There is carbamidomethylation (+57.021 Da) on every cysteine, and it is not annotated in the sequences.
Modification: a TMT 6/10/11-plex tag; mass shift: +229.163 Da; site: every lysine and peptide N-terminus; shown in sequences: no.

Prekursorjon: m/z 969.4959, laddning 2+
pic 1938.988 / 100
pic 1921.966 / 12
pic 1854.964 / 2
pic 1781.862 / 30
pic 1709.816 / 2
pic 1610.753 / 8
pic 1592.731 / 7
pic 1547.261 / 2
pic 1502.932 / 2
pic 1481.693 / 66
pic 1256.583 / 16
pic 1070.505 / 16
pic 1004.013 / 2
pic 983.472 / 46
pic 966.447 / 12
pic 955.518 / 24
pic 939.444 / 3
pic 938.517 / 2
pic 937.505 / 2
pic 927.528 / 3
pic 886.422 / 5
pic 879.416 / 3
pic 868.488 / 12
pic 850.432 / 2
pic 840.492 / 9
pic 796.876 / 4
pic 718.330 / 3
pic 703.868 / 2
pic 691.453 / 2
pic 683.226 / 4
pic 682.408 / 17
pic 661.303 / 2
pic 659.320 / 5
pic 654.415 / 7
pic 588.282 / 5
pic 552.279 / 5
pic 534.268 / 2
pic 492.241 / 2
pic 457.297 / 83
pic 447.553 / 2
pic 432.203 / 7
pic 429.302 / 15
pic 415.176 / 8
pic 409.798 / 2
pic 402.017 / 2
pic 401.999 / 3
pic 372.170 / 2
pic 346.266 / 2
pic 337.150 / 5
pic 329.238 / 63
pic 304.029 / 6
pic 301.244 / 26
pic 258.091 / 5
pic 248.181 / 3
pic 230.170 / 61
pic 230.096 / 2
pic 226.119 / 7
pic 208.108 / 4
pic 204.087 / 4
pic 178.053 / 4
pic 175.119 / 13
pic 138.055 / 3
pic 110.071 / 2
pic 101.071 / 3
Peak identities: 175.119 [y1], 432.203 [y3], 661.303 [y5], 718.330 [y6], 886.422 [y8], 983.472 [y9], 492.241 [y9²⁺], 1070.505 [y10], 1256.583 [y11], 1481.693 [y13], 329.238 [b1], 457.297 [b2], 682.408 [b4], 868.488 [b5], 955.518 [b6], 415.176 [y3-NH3], 966.447 [y9-NH3], 1592.731 [y14-NH3], 937.505 [b6-H2O], 301.244 [a1], 429.302 [a2], 654.415 [a4], 840.492 [a5], 927.528 [a6], 226.119 [internal QP], 230.096 [internal PC-CO], 258.091 [internal PC], 552.279 [internal PPAGTQ], 101.071 [imm. Q], 230.170 [tag ion]
Suggested sequence: VQPQWSPPAGTQPCR [0.99]
Monoisotopic mass: 1936.9781 Da; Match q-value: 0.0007; Taxon: Homo sapiens

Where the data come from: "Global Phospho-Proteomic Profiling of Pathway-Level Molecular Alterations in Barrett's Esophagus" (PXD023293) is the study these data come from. The origin of the sample is Homo sapiens. Conditions of this sample: material: esophageal biopsy; multiplexed: Barrett's esophagus, paired adjacent normal and non-Barrett's control biopsies. Peptides were generated by digestion with trypsin. Tandem mass spectra were obtained on Q Exactive HF-X. Charge deconvolution was applied to those fragments whose charge was readable.